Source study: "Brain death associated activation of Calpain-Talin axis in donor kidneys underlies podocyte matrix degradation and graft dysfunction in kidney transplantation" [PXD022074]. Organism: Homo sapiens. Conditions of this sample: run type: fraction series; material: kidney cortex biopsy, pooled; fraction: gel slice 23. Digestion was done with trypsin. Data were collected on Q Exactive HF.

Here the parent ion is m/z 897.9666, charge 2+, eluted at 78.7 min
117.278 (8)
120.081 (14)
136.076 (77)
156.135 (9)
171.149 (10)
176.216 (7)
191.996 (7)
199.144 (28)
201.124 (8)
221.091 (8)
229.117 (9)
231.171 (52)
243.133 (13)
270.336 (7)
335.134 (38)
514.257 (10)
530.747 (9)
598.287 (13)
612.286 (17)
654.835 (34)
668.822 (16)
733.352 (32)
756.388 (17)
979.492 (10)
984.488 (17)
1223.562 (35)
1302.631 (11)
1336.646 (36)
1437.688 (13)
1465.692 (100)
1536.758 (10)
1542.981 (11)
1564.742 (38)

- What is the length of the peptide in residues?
  It has 15 residues.

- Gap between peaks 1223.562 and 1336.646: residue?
  With a residue mass of 113.084, leucine or isoleucine (L/I) matches the gap of 113.084.

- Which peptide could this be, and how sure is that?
  1) YGNFDILRDELEVVL (prob. 99%)

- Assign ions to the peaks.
  120.081 (imm F) | 136.076 (imm Y) | 171.149 (int. VV-CO) | 199.144 (int. VV) | 201.124 (int. DI-CO) | 221.091 (b2) | 229.117 (int. DI) | 231.171 (y2) | 243.133 (int. EL) | 335.134 (b3) | 514.257 (int. LRDE) | 612.286 (b10++) | 668.822 (b11++) | 733.352 (b12++) | 979.492 (b8) | 1223.562 (b10) | 1336.646 (b11) | 1437.688 (a12) | 1465.692 (b12) | 1536.758 (a13) | 1564.742 (b13)

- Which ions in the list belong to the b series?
  b2, b3, b8, b10, b11, b12 and b13.